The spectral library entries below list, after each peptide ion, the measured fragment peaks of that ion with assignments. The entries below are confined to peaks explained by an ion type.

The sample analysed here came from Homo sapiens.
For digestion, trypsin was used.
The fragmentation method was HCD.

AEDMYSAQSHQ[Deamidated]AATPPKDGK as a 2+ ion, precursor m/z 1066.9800
(641.360, 100) y6
(1058.473, 27) precursor-NH3²⁺
(1492.598, 26) b14
(1057.974, 16) precursor-H2O²⁺
(1475.588, 16) b14-NH3
(623.350, 14) y6-H2O
(316.114, 13) b3
(1474.584, 12) b14-H2O
(1237.626, 8) y12
(1391.548, 8) b13
(742.410, 7) y7
(323.207, 7) internal-PPK
(544.305, 7) y5
(1249.460, 7) b11
(1436.727, 6) y14
(966.942, 6) y18²⁺
(1150.598, 6) y11
(909.423, 6) y17²⁺
(1120.435, 5) b10
(319.161, 5) y3
(204.135, 3) y2
Certainty: secure, 99%